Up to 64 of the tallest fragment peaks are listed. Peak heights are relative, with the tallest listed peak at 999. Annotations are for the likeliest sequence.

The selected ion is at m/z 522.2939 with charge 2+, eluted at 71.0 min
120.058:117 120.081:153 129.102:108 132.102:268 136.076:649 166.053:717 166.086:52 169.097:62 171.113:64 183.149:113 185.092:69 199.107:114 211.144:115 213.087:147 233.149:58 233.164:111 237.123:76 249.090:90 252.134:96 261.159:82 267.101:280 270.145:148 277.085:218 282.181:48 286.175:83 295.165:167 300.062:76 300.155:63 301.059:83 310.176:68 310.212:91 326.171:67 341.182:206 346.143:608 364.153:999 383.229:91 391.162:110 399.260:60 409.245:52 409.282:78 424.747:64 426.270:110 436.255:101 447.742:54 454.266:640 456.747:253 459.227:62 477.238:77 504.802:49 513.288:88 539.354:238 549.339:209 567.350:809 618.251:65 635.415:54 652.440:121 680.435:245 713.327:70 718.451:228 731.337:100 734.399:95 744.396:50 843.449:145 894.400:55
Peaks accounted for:
m/z 166.053: y_1
m/z 267.101: y_2
m/z 364.153: y_3
m/z 477.238: y_4
m/z 211.144: b_2
m/z 282.181: b_3
m/z 383.229: b_4
m/z 454.266: b_5
m/z 567.350: b_6
m/z 680.435: b_7
m/z 249.090: y_2-H2O
m/z 300.155: y_3-CH4SO
m/z 346.143: y_3-H2O
m/z 459.227: y_4-H2O
m/z 744.396: y_7-H2O
m/z 436.255: b_5-H2O
m/z 549.339: b_6-H2O
m/z 183.149: a_2
m/z 426.270: a_5
m/z 539.354: a_6
m/z 652.440: a_7
m/z 513.288: precursor-H2O++
m/z 169.097: int. PA
m/z 171.113: int. PT-CO
m/z 199.107: int. PT
m/z 252.134: int. PAT-H2O
m/z 270.145: int. PAT
m/z 286.175: int. TAL
m/z 341.182: int. PATA
m/z 399.260: int. TALL
Best candidate: IPATALLPTM(ox)
Confidence: 99%
Formula: C47H82N10O14S
Theoretical neutral mass: 1042.5733 Da
Intensity explained: 62%
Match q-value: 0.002
Protein's organism: Homo sapiens
Order not shown by the fragments: I1-P2

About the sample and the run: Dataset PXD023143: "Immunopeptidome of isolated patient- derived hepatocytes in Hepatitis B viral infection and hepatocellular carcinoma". Taxon: Homo sapiens. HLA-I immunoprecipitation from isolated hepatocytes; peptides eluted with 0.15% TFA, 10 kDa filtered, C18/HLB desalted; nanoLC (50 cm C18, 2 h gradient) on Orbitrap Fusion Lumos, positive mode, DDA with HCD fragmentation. The sample: extract: HLA-I bound peptides (immunoprecipitation). Peptides analyzed as is, no protease digest. The instrument in this experiment was Orbitrap Fusion Lumos; ions were fragmented by HCD.